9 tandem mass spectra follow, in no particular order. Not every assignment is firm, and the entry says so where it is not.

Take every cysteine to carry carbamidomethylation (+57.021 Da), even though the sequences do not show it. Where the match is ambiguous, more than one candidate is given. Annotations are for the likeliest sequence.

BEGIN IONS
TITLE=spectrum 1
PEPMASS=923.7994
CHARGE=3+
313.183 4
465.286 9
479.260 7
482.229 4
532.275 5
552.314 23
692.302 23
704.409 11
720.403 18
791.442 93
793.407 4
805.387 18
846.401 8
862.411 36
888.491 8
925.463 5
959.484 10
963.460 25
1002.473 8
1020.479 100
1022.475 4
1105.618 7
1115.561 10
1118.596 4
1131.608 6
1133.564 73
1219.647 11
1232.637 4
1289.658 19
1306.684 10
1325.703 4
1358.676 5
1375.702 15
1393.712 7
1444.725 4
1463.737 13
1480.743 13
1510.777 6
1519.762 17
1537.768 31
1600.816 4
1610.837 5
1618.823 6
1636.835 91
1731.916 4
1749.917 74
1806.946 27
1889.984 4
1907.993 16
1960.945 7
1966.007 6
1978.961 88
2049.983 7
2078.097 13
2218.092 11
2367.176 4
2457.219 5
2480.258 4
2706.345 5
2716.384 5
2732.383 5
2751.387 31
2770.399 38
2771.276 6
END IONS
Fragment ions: 532.275 (y4), 692.302 (y5 +C), 805.387 (y6 +L), 862.411 (y7 +G), 963.460 (y8 +T), 482.229 (y8++), 1020.479 (y9 +G), 1133.564 (y10 +L), 1232.637 (y11 +V), 1289.658 (y12 +G), 1978.961 (y19), 2049.983 (y20 +A), 2218.092 (y22 +PA), 2457.219 (y25 +PAA), 313.183 (b3 +SPK), 552.314 (b6 +PAA), 720.403 (b8 +PA), 791.442 (b9 +A), 888.491 (b10 +P), 1219.647 (b13 +PFS), 1306.684 (b14 +S), 1393.712 (b15 +S), 1480.743 (b16 +S), 1537.768 (b17 +G), 1636.835 (b18 +V), 1749.917 (b19 +L), 1806.946 (b20 +G), 1907.993 (b21 +T), 2078.097 (b23 +GL), 2367.176 (b25 +CE), 2480.258 (b26 +L), 1002.473 (y9-H2O), 1115.561 (y10-H2O), 1358.676 (y13-H2O), 1960.945 (y19-H2O), 1375.702 (b15-H2O), 1519.762 (b17-H2O), 1618.823 (b18-H2O), 1731.916 (b19-H2O), 1889.984 (b21-H2O), 465.286 (internal-PKPAA), 479.260 (internal-PAAPAA)
Candidate peptides:
  SPKPAAPAAPPFSSSSGVLGTGLCELDR 99%

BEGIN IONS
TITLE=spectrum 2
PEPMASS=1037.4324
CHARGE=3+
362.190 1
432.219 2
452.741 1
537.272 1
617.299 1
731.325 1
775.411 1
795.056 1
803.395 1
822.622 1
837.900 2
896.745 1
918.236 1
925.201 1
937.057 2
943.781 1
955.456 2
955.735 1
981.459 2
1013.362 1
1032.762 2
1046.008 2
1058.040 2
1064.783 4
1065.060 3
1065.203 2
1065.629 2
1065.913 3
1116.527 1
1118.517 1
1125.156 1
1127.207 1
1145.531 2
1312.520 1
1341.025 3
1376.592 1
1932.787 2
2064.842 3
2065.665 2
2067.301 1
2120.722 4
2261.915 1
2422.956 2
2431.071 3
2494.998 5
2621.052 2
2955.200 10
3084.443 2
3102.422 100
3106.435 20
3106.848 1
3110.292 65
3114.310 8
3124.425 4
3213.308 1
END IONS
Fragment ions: 1932.787 (y16), 2422.956 (y20), 432.219 (b5), 617.299 (b7 +GQ), 3110.292 (prec)
Candidate peptides:
  GVFGAGQACQAMGNLYHDTCFTCAACSR 60%
  something else 40%

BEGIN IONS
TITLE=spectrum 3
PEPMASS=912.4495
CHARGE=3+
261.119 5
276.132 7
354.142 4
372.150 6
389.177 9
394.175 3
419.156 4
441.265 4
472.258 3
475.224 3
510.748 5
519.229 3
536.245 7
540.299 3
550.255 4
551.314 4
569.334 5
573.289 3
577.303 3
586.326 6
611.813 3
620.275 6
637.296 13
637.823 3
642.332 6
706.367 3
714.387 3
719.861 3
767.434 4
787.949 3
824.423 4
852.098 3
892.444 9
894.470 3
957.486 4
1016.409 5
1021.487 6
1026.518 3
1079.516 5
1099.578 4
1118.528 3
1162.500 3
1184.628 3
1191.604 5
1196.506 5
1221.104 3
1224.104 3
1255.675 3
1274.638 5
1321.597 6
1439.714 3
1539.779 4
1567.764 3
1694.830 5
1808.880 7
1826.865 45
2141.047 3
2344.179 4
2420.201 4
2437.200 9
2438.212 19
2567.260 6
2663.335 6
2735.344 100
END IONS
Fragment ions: 475.224 (y4), 1162.500 (y10), 2141.047 (y19), 2438.212 (y22 +PIS), 2567.260 (y23 +E), 824.423 (b8), 1224.104 (b23++), 2420.201 (y22-H2O), 577.303 (b6-H2O), 1118.528 (b11-NH3), 2735.344 (prec)
Candidate peptides:
  APEPISTQSHSVLILFHSDNSGENR 90%

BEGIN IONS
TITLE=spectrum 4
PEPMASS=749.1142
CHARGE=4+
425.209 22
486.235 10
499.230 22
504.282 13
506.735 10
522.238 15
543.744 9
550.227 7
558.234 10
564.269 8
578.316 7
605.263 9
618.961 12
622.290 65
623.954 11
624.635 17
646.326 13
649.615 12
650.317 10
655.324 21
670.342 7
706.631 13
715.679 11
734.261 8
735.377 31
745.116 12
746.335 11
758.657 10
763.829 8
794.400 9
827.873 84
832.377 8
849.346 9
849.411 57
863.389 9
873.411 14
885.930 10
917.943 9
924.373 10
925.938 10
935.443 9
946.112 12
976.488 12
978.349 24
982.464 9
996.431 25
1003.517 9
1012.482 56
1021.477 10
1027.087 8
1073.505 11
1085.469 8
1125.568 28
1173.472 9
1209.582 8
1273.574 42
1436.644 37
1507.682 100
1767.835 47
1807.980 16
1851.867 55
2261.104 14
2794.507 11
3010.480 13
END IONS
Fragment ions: 622.290 (y5), 735.377 (y6 +L), 849.411 (y7 +N), 425.209 (y7++), 1012.482 (y8 +Y), 506.735 (y8++), 1125.568 (y9 +L), 670.342 (y11++ +LT), 873.411 (b8), 1273.574 (b13), 1436.644 (b14 +Y), 1507.682 (b15 +A), 827.873 (b16++ +F), 1767.835 (b17 +L), 715.679 (b20+++ +TLY), 605.263 (y5-NH3), 832.377 (y7-NH3), 1209.582 (y10-NH3), 1851.867 (b18-NH3), 925.938 (b18-H2O++), 982.464 (b19-H2O++), 504.282 (internal-LYNL)
Candidate peptides:
  KGYGLCHGSAGNAYAFLTLYNLTQDMK 90%

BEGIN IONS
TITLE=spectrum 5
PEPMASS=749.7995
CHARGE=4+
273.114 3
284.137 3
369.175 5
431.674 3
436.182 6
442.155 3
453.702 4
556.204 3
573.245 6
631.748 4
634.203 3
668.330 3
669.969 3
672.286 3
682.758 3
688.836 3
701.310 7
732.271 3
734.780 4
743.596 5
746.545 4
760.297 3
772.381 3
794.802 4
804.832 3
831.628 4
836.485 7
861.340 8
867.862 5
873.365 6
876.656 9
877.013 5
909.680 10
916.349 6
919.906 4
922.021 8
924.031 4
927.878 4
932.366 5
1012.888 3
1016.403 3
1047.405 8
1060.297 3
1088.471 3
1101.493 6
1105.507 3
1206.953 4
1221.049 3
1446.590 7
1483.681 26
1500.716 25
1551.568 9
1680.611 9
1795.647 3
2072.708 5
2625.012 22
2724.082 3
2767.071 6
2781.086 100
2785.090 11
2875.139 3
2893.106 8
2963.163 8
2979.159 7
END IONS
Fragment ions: 436.182 (y3 +ECK), 573.245 (y4 +H), 701.310 (y5 +Q), 861.340 (y6 +C), 932.366 (y7 +A), 1047.405 (y8 +D), 631.748 (y10++ +NT), 1551.568 (y12 +CE), 1680.611 (y13 +E), 1795.647 (y14 +D), 2625.012 (y21), 2724.082 (y22 +V), 2781.086 (y23 +G), 273.114 (b3 +SQG), 1088.471 (b10), 867.862 (b15++), 794.802 (b14-NH3++), 916.349 (b16-NH3++), 732.271 (internal-PCMDID)
Candidate peptides:
  SQGVGRPCMDIDECENTDACQHECK 99%

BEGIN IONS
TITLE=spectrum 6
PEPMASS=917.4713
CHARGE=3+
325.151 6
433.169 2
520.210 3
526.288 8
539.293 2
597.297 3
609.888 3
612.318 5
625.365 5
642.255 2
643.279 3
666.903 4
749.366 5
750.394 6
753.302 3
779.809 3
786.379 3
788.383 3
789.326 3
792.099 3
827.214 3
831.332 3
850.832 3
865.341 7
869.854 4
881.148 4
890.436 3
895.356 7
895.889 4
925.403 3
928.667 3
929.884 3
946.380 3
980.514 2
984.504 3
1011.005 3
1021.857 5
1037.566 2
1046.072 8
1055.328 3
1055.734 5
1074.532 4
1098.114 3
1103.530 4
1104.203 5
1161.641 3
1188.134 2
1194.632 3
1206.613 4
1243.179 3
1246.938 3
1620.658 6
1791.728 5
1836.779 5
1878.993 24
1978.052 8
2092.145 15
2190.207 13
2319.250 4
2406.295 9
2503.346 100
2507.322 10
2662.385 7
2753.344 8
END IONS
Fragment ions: 666.903 (y12++), 1878.993 (y17), 1978.052 (y18 +V), 1046.072 (y19++ +L), 2190.207 (y20 +V), 2319.250 (y21 +E), 2406.295 (y22 +S), 2503.346 (y23 +P), 980.514 (y18-H2O++), 1037.566 (y19-NH3++), 1194.632 (y22-H2O++), 1243.179 (y23-H2O++), 642.255 (b6-H2O), 526.288 (internal-PSEVL)
Candidate peptides:
  SCPSEVLVCTTSPDRPGPPTRPLVK 90%

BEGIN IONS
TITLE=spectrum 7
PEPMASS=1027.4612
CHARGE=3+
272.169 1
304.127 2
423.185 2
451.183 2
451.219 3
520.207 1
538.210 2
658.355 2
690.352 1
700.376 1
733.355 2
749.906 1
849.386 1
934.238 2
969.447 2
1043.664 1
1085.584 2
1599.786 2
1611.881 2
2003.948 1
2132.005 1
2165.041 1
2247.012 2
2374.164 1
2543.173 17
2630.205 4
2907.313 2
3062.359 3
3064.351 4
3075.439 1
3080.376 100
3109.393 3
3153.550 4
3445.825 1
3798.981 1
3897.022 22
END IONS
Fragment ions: 658.355 (y6), 1599.786 (y15), 2003.948 (y18 +SWM), 2132.005 (y19 +Q), 2247.012 (y20 +D), 2543.173 (y23 +PAQ), 2630.205 (y24 +S), 969.447 (y26+++ +FE), 451.183 (b4), 538.210 (b5 +S), 304.127 (b3-H2O), 520.207 (b5-H2O), 3080.376 (prec)
Candidate peptides:
  SSFESPAQDQSWMFLGHSEVGDPSLDAR 90%

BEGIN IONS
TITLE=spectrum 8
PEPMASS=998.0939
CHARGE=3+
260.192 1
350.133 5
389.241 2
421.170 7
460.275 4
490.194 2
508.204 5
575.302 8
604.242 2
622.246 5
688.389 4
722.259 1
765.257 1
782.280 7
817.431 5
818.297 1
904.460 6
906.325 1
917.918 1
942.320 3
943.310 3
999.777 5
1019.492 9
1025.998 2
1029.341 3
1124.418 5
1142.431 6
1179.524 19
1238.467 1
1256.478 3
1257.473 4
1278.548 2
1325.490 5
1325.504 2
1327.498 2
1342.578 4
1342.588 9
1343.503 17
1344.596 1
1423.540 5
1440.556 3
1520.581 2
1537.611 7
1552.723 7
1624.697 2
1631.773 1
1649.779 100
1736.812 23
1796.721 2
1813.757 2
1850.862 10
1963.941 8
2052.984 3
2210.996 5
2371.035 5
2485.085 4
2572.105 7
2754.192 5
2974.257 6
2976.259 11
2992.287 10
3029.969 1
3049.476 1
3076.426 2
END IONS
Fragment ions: 1423.540 (y11), 1537.611 (y12 +N), 1342.588 (b13), 1520.581 (y12-NH3), 1552.723 (b15-NH3)
Candidate peptides:
  QGERMGLTGEPEGLNDGEWEQEDMER 60%
  something else 40%

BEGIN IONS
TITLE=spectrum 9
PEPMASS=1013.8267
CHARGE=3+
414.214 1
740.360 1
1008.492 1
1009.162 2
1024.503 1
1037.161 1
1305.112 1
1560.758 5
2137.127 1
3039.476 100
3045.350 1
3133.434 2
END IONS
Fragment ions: 740.360 (y13++), 414.214 (b3 +NWI), 1560.758 (b13), 1305.112 (y23-NH3++), 3039.476 (prec)
Candidate peptides:
  NWIQYKEGFGHLSPTGTTEFWLGNEK 60%
  something else 40%

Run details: The origin of the sample is Homo sapiens. Digestion: trypsin. The instrument in this experiment was timsTOF Pro. Fragments with a clear isotope pattern were recalculated as singly charged ions.